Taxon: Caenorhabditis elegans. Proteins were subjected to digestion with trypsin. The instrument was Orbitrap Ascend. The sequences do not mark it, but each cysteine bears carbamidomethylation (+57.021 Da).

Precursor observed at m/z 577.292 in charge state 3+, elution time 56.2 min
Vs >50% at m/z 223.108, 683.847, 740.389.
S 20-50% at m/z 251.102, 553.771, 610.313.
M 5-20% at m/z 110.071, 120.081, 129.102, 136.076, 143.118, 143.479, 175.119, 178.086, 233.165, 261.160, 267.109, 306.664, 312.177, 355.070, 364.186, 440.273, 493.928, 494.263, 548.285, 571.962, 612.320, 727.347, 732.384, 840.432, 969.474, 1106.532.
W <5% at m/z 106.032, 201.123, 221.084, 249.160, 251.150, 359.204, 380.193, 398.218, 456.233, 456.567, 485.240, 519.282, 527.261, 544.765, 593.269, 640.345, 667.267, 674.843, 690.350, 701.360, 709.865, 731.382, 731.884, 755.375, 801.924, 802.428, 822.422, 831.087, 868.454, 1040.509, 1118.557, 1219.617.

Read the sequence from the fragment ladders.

The uncharged mass of the precursor at m/z 577.292 (3+) is 1728.854 Da.

We read the y series from the C-terminus, starting from water plus a proton (19.018):
y1 175.119: +156.101 = R
y2 312.177: +137.058 = H
y3 440.273: +128.096 = K
y5 612.320: +172.047 = a gap, perhaps D + G
y6 727.347: +115.027 = D
y7 840.432: +113.085 = L/I
y8 969.474: +129.042 = E
y9 1106.532: +137.058 = H
y10 1219.617: +113.085 = L/I
The whole peptide (MH+) lies 510.24 above the last y ion, matching a gap (residues unknown)

Starting from a proton (1.007), the b series reads from the N-terminus:
b2 251.102: +250.095 = a gap, perhaps S + Y
b3 364.186: +113.084 = L/I
b? 1118.557: +754.371 = a gap (residues unknown)

b 364.186 plus y 1219.617 differs from the neutral mass plus two protons by 147.07 = F

Partial sequence: <gap 250.095>LFLHELD<gap 172.047>KHR. Mass does not tell L from I, so L stands for either.

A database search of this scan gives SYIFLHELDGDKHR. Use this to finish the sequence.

250.095: SY, 250.095 by calculation
172.047: GD, 172.048 by calculation
Peptide mass: 1728.858 Da (calculated).

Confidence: almost certain
Marked peaks: 223.11 a2, 740.39 y12 2+, 683.85 y11 2+, 553.77 y9 2+, 251.10 b2, 610.31 y10 2+, 969.47 y8, 840.43 y7, 494.26 y12 3+ 13C, 440.27 y3, 175.12 y1, 612.32 y5, 493.93 y12 3+, 306.66 y5 2+, 727.35 y6, 364.19 b3, 120.08 imm. F, 261.16 int. IF, 110.07 imm. H, 136.08 imm. Y, 233.17 int. IF-CO, 312.18 y2, 1106.53 y9, 548.29 y13 3+, 267.11 int. HE, 732.38 y12-H2O 2+ 13C2, 674.84 y11-H2O 2+, 456.57 y11 3+ 13C, 527.26 int. FLHE, 456.23 y11 3+, 822.42 y7-H2O, 251.15 int. LH, 731.88 y12-H2O 2+ 13C, 731.38 y12-H2O 2+, 1118.56 b9, 398.22 int. FLH, 380.19 int. LHE, 485.24 y8 2+, 1219.62 y10, 544.77 y9-H2O 2+